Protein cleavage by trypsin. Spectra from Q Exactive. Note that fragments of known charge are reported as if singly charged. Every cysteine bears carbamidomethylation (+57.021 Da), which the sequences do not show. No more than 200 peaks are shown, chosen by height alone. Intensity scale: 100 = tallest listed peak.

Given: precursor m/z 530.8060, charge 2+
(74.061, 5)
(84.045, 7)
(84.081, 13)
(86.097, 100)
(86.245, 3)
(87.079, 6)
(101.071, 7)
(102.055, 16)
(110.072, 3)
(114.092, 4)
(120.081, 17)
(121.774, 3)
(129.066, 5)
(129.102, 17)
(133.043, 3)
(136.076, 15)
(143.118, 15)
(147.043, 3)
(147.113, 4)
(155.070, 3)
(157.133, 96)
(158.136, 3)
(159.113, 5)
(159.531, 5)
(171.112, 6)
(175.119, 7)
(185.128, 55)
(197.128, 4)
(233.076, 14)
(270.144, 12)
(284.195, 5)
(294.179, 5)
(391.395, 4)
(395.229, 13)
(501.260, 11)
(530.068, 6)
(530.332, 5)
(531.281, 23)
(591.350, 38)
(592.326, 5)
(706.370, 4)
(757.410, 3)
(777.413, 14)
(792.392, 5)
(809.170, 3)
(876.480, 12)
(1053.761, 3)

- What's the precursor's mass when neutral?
  1059.597 Da [(m/z − 1.00728) × 2].

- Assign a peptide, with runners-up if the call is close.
  AIVADPVTFK (confidence 99%)

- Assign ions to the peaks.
  74.061 immonium T, 84.081 immonium K-NH3, 86.097 immonium L/I, 120.081 immonium F, 129.102 y1-H2O, 143.118 internal VA-CO, 147.113 y1, 157.133 a2, 158.136 a2 isotope, 171.112 internal VA, 185.128 b2, 197.128 internal PV, 284.195 b3, 294.179 y2, 395.229 y3, 591.350 y5, 706.370 y6, 777.413 y7, 876.480 y8

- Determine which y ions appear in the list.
  y1, y2, y3, y5, y6, y7 and y8.

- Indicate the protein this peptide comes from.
  Neurexin-2 (NRXN2, Q9P2S2), residues 914 to 923.